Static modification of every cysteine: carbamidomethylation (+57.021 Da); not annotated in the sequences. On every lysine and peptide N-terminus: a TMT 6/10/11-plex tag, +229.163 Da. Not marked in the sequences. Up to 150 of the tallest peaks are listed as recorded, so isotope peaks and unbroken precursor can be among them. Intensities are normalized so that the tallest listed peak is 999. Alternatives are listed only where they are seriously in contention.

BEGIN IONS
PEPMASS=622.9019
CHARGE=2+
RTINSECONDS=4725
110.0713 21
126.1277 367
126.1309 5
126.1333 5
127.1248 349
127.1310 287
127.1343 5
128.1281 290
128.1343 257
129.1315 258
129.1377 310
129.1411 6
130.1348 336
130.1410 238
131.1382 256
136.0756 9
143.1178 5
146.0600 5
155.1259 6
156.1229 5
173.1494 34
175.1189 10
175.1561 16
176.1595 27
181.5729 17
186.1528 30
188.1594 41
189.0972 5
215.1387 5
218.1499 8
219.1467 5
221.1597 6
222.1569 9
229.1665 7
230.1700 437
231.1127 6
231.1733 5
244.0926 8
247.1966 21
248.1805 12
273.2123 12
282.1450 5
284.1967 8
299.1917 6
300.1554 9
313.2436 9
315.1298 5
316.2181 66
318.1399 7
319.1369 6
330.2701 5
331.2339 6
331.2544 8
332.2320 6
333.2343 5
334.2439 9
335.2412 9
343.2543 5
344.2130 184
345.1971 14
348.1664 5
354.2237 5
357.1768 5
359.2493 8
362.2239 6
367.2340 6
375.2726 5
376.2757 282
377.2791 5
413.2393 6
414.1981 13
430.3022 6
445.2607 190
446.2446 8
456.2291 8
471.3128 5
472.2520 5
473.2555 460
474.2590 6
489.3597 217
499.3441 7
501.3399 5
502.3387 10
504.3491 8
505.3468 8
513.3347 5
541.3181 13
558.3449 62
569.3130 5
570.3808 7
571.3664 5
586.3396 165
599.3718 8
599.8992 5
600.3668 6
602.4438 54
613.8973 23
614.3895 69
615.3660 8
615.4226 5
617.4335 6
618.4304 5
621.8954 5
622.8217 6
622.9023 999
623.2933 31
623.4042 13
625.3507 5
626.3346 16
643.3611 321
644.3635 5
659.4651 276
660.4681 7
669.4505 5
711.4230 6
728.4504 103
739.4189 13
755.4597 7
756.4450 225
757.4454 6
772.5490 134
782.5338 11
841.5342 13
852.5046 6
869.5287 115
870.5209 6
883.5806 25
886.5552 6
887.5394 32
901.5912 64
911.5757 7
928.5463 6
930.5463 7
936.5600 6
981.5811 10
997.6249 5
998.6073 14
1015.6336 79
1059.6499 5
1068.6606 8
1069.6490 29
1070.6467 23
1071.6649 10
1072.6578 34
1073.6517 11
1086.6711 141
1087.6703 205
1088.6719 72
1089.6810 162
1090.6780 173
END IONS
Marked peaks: y1 +K at 376.2757 | y2 +L at 489.3597 | y3 +I at 602.4438 | y4 +G at 659.4651 | y5 +I at 772.5490 | y6 +E at 901.5912 | b1 +N at 344.2130 | b2 +E at 473.2555 | b3 +I at 586.3396 | b4 +G at 643.3611 | b5 +I at 756.4450 | b6 +L at 869.5287 | y1-NH3 at 359.2493 | y6-H2O at 883.5806 | b2-NH3 at 456.2291 | b3-NH3 at 569.3130 | b4-H2O at 625.3507 | b4-NH3 at 626.3346 | b5-NH3 at 739.4189 | b6-NH3 at 852.5046 | a1 at 316.2181 | a2 at 445.2607 | a3 at 558.3449 | a4 at 615.3660 | a5 at 728.4504 | a6 at 841.5342 | p-H2O^2+ at 613.8973 | p-NH3^2+ at 614.3895 | p^2+ at 622.9023 | internal-EIG-H2O at 282.1450 | internal-IGI at 284.1967 | internal-EIG at 300.1554 | internal-EIGI at 413.2393 | intact tag at 230.1700 | reporter at 126.1277 | reporter at 126.1309 | reporter at 126.1333 | reporter at 127.1248 | reporter at 127.1310 | reporter at 127.1343 | reporter at 128.1281 | reporter at 128.1343 | reporter at 129.1315 | reporter at 129.1377 | reporter at 129.1411 | reporter at 130.1348 | reporter at 130.1410 | reporter at 131.1382 | intact tag isotope at 231.1733 | y1 isotope at 377.2791 | b2 isotope at 474.2590 | p^2+ isotope at 623.4042 | b4 isotope at 644.3635 | y4 isotope at 660.4681 | b5 isotope at 757.4454
Rank 1: NEIGILK
Assignment confidence: 0.99
Modifications: only the fixed ones | Calculated mass: 1243.7906 Da | Matched intensity: 82% | Source protein: CaM kinase-like vesicle-associated protein (Camkv, Q3UHL1) | Species: Mus musculus | Residues the ladder does not order: none

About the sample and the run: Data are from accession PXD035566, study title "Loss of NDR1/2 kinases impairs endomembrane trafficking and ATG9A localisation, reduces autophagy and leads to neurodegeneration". The sample was taken from Mus musculus. The sample: strain: C57BL/6J background; material: hippocampus; time: postnatal day 20; extract: total proteome (phospho-enrichment flow-through), high-pH reversed-phase fraction; tmt mix: 5 control and 5 Ndr1/2 double knockout hippocampi; fraction: high-pH fraction 4. Digestion enzyme: trypsin. Mass spectrometer: Orbitrap Eclipse. Fragmentation method: HCD.